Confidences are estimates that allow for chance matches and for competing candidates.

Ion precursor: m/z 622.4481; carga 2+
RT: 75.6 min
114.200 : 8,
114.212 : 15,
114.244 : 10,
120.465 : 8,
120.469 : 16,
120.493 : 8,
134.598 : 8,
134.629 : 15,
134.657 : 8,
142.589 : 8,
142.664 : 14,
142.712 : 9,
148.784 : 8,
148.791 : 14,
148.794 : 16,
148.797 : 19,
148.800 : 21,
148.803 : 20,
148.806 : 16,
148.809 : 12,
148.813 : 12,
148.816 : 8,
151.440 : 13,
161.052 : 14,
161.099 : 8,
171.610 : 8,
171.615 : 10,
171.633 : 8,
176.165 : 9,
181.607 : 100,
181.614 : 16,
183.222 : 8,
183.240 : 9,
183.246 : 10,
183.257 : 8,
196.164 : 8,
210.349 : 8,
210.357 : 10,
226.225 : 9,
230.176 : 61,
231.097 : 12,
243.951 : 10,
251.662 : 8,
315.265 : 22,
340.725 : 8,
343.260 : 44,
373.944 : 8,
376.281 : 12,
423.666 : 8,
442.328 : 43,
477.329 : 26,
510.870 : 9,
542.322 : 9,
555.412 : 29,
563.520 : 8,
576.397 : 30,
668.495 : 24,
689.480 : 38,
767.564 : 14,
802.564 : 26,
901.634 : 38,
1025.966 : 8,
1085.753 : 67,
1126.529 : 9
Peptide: [TMT6plex]-IVILVTK[TMT6plex]
Estimated confidence: high, 99%
Next best: n/a
Modified residues: a TMT 6/10/11-plex tag on the N-terminus and a TMT 6/10/11-plex tag on K7
Monoisotopic mass: 1242.8681 Da
Matched intensity: 31%
Bonds covered: 6 of 6
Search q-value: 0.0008
Source protein: Formyltetrahydrofolate deformylase (purU, P37051)
Location: 87-93
Taxon: Escherichia coli
Interpreted peaks: [(343.26, "b1"), (442.33, "b2"), (689.48, "y4"), (901.63, "y6"), (576.40, "y3"), (555.41, "b3"), (802.56, "y5"), (477.33, "y2"), (668.50, "b4"), (315.27, "a1"), (767.56, "b5"), (376.28, "y1")]

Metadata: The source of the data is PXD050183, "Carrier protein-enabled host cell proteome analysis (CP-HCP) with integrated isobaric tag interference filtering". Taxonomy: Escherichia coli. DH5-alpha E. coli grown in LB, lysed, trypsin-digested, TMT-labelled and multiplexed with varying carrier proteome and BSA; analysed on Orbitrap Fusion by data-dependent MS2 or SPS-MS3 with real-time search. Sample details: strain: DH5-alpha; material: cell lysate digest; medium: LB broth. Digestion: trypsin. MS2 spectra: HCD, acquired on Orbitrap Fusion.